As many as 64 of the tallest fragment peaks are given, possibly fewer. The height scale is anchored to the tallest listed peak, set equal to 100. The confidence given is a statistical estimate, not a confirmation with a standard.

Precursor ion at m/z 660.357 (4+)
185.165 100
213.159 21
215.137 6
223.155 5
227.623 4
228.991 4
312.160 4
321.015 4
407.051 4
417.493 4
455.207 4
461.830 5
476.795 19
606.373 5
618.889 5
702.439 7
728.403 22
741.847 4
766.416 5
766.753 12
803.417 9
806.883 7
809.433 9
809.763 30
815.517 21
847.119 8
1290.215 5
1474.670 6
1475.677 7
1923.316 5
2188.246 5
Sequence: VIEDGFDQDRIDAVLHLIELSLK
Match confidence: very likely
Also possible: none close
Modified residues: none; Theoretical neutral mass: 2637.4014 Da; Explained intensity: 60%; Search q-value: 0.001; Protein: Presequence protease, mitochondrial (TRIADDRAFT_25744, B3RYN5); Location: 376-398; Neutral mass: 2637.399 Da; Order not fixed by the main ion series: D4-A13, V14-L15, I18-K23
Ion assignments:
mz,ion
185.165,a2
815.517,y7
213.159,b2
476.795,y8++
766.753,y20+++ isotope
809.433,y21+++
847.119,y22+++
702.439,y6
1475.677,b13 isotope
1474.670,b13
766.416,y20+++

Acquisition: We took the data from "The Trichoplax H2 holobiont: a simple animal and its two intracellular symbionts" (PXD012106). The sample was prepared from Trichoplax sp. H2. Sample conditions: material: whole animals. For digestion, trypsin was used. Which instrument and fragmentation? Q Exactive and HCD.